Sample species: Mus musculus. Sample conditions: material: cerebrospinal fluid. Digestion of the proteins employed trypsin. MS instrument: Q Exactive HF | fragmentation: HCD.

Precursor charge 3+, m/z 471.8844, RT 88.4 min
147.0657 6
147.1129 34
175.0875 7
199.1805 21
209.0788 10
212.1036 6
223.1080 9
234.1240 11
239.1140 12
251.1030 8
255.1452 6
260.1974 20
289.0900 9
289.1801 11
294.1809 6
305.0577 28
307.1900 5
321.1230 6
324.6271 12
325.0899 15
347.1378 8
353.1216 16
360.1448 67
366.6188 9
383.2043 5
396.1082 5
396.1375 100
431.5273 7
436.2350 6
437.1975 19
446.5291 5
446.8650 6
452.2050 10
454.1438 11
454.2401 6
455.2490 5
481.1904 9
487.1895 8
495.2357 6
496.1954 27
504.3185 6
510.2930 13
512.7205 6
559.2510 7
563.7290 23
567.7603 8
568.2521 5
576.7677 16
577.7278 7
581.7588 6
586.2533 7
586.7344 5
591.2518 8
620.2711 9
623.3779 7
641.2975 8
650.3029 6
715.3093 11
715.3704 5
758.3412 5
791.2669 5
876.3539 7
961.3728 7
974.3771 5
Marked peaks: {"y(1)": 147.1129, "a(2)": 234.1240, "y(2)": 260.1974, "y(8)^2+": 495.2357, "y(4)": 510.2930, "y(9)-H2O^2+": 567.7603, "y(9)-NH3^2+": 568.2521, "y(9)^2+": 576.7677, "y(5)": 623.3779, "y(10)-H2O^2+": 641.2975, "y(10)^2+": 650.3029, "y(6)-H2O": 758.3412, "b(6)": 791.2669}
Likeliest peptide: NFYNVDISYLK plus a calcium ion in place of two protons (+37.947 Da), site not determined
Certainty: high
Lower-ranked matches: nothing close
Taxon: Mus musculus
Measured neutral mass: 1412.631 Da